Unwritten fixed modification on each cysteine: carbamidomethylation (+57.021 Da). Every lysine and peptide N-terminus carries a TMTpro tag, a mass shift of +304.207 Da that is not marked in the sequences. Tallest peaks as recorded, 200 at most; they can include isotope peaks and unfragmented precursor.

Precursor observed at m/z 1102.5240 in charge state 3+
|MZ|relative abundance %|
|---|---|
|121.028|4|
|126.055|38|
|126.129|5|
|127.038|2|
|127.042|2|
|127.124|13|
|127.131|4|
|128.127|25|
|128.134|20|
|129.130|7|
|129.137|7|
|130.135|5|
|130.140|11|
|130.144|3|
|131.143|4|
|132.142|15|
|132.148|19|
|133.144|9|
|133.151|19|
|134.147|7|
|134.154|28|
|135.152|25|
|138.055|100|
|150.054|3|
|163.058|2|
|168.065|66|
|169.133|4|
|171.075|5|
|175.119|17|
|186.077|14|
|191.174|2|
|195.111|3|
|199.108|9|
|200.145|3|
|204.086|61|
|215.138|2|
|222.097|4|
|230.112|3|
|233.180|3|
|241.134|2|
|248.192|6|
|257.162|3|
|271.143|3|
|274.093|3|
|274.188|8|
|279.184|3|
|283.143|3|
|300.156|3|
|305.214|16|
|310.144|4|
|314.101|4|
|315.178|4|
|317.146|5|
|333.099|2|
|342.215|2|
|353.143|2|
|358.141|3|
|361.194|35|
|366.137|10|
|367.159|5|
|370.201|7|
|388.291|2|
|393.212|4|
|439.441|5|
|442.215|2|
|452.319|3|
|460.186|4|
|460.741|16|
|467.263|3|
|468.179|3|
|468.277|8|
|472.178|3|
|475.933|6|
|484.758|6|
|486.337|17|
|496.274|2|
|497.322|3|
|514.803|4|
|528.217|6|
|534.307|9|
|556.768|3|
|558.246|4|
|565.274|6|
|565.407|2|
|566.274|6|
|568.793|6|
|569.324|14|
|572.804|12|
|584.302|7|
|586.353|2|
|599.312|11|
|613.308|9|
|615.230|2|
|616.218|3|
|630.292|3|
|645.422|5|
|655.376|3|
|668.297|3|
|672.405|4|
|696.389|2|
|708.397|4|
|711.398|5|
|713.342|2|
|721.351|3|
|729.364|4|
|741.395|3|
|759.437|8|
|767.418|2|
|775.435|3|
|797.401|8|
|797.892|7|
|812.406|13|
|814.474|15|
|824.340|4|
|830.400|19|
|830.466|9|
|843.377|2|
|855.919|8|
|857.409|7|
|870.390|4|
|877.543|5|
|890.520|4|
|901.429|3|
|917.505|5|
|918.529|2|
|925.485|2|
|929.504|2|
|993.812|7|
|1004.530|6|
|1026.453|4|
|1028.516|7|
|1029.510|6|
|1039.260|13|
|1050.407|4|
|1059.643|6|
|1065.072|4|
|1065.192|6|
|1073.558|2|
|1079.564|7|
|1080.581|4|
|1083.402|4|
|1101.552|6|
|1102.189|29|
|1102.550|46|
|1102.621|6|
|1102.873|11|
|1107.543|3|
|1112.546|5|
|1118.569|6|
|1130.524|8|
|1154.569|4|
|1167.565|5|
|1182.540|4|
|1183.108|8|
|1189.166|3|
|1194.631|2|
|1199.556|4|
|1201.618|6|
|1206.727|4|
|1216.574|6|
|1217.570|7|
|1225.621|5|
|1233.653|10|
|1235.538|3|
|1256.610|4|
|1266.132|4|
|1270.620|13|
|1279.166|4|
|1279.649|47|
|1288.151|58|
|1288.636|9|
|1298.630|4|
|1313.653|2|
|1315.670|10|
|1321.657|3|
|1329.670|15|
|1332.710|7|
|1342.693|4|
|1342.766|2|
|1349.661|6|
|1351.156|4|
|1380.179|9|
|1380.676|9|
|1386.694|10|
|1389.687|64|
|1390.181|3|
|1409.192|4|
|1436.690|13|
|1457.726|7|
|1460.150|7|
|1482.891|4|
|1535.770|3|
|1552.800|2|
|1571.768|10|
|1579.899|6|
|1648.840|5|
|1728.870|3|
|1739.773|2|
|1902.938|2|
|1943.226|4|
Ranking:
1. YTCTAQTIVDN[Glycan:HexNAc2Hex2]SSASADLVVR, probability 90%
Formula: C130[13C]7H226N30[15N]2O59S
Matched intensity: 48%
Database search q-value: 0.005
Source protein: Contactin-1 (CNTN1, Q12860)
Position in protein: 581-601
Protein's organism: Homo sapiens
Precursor neutral mass: 3304.550 Da
Residues the ladder does not order: A5-V9, S15-D17, L18-V19
What each peak is: 126.129 reporter, 127.124 reporter, 127.131 reporter, 128.127 reporter, 128.134 reporter, 129.130 reporter, 129.137 reporter, 130.135 reporter, 130.140 reporter, 130.144 reporter, 131.143 reporter, 132.142 reporter, 132.148 reporter, 133.144 reporter, 133.151 reporter, 134.147 reporter, 134.154 reporter, 135.152 reporter, 138.055 ox HexNAc fragment, 168.065 ox HexNAc-2H2O, 175.119 y1, 186.077 ox HexNAc-H2O, 204.086 ox HexNAc, 215.138 internal TI, 230.112 internal QT, 274.188 y2, 300.156 internal ADL, 305.214 whole tag, 317.146 internal SASA, 366.137 ox HexHexNAc, 468.277 b1, 486.337 y4, 569.324 b2, 729.364 b3, 759.437 y7, 812.406 b4-H2O, 830.400 b4, 830.466 y8, 917.505 y9, 1004.530 y10, 1112.546 b7-H2O, 1118.569 y11, 1216.574 y12-NH3, 1217.570 y12-NH3 M+1, 1225.621 b8-H2O, 1288.151 Y0++, 1315.670 y13-NH3, 1342.693 b9, 1389.687 Y1++, 1390.181 Y1++ M+1, 1457.726 b10, 1571.768 b11

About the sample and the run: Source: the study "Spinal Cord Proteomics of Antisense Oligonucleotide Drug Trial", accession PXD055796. Species sampled: Homo sapiens. The protease used was trypsin. Instrument and fragmentation method: Orbitrap Astral, HCD.